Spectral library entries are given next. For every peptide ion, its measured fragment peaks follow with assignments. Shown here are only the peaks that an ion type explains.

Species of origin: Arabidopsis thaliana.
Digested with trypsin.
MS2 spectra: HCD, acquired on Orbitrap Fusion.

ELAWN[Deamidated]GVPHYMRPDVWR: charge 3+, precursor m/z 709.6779
159.092 357 imm W
175.119 86 y1
197.129 82 int. VP
215.139 433 a2
225.124 55 b2-H2O
230.129 61 int. AW-CO
235.119 55 int. PH
243.134 235 b2
258.123 72 int. AW
296.161 46 b3-H2O
314.171 98 b3
460.267 199 y3
561.777 39 y8++
670.320 71 y10-NH3++
672.347 43 y5
678.834 367 y10++
679.335 396 y10++ 13C
728.369 37 y11++
728.869 54 y11++ 13C
756.878 466 y12++
757.380 572 y12++ 13C
805.883 117 y13-NH3++
814.392 686 y13++
814.893 999 y13++ 13C
898.926 47 y14-NH3++
907.431 272 y14++
907.932 468 y14++ 13C
942.950 180 y15++
943.450 329 y15++ 13C
1105.526 41 y8-NH3
P(correct): 98%

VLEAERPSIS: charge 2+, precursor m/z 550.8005
86.096 382 imm L/I
102.054 17 imm E
106.050 41 y1
185.092 15 int. PS
185.165 829 a2
201.123 15 y2-H2O
213.160 341 b2
215.139 60 int. LE-CO
243.134 53 int. LE
342.202 39 b3
403.220 37 y4
486.230 55 int. EAER
559.320 77 y5
688.362 156 y6
698.380 31 b6
741.391 14 y7-H2O
759.398 505 y7
870.426 126 y8-H2O
882.466 56 b8
888.439 999 y8
1001.521 168 y9
P(correct): 99%